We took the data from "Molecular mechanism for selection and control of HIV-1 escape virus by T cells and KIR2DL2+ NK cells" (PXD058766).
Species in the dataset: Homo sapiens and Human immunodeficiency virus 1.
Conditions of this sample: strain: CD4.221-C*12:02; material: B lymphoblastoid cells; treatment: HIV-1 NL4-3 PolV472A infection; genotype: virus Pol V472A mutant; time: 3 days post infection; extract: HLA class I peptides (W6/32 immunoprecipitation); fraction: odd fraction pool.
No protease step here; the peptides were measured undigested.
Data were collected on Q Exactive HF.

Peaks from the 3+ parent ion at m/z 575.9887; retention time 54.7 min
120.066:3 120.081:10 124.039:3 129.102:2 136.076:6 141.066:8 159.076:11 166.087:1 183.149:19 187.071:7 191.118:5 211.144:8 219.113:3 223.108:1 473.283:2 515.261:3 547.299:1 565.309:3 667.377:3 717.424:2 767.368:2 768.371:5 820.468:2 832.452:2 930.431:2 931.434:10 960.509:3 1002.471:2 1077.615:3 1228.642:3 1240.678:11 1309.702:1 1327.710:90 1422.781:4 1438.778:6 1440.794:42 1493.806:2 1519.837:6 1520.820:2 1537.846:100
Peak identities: 120.066 y1 +T | 717.424 y7 | 832.452 y8 +D | 960.509 y10 +GA | 667.377 b6 | 1422.781 b14 | 1493.806 b15 +A | 219.113 b4-H2O++
Top candidate: NPKDVLVGADSVRAAIT (0.90)
Modified residues: none
Formula: C74H128N22O25
Calculated mass: 1724.9421 Da
Error: +1.3 ppm
Bond coverage: 7 of 16
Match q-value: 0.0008
From protein: Synaptogyrin-2 (SYNGR2, O43760)
Measured neutral mass: 1724.944 Da
Residues the ladder does not order: N1-L6, G8-A9, S11-A14